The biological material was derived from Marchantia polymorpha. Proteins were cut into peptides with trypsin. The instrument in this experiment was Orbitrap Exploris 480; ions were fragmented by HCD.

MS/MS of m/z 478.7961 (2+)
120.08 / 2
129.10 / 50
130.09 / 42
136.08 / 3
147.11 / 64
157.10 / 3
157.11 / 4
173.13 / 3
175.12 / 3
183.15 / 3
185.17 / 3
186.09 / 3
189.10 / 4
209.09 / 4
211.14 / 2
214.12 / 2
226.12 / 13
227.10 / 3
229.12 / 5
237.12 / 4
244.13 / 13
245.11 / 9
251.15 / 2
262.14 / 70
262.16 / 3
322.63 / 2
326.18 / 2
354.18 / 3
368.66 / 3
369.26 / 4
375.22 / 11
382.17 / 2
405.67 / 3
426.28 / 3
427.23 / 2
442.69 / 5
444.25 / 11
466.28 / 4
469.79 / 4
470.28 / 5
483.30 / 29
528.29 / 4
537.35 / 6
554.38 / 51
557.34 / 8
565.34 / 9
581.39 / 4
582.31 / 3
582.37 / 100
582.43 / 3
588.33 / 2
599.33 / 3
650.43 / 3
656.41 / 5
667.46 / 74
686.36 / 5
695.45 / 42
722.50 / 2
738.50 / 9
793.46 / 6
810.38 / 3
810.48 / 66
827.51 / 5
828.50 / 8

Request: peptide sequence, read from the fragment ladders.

Precursor (2+) at m/z 478.7961: neutral mass 955.578 Da.

y ions: C-terminus first, starting mass water plus a proton (19.018):
y1 147.11: +128.09 = K
y2 262.14: +115.03 = D
y3 375.22: +113.08 = L/I
y? 588.33: +213.11 = a mass that would fit G + R, or N + V
Gap from the last y ion to MH+: 368.25 = a gap of unknown composition

b fragments, read from the N-terminus, starting with one proton (1.007):
b? 369.26: +368.25 = a gap of unknown composition
b? 426.28: +57.02 = G
b? 483.30: +57.02 = G
b? 582.37: +99.07 = V
b? 695.45: +113.08 = L/I
b? 810.48: +115.03 = D
The whole peptide (MH+ - H2O) lies 128.09 above the last b ion, matching K

Result: {368.25}GGVLDK, incomplete where a mass is shown. Read L as L or I.

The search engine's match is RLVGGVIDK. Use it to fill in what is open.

The gap of 368.25 is RLV, calculated 368.254.
Total: 955.581 Da calculated, 955.578 Da from the precursor.

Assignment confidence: confident
Fragment assignments: 129.10: y1-H2O+, 130.09: y1-NH3+, 147.11: y1+, 157.10: VG internal, 214.12: VGG internal, 229.12: ID internal, 244.13: y2-H2O+, 245.11: y2-NH3+, 262.14: y2+, 369.26: b3+, 375.22: y3+, 426.28: b4+, 466.28: b5-NH3+, 469.79: precursor-H2O++, 470.28: precursor-NH3++, 483.30: b5+, 554.38: a6+, 565.34: b6-NH3+, 582.37: b6+, 588.33: y6+, 667.46: a7+, 695.45: b7+, 793.46: b8-NH3+, 810.48: b8+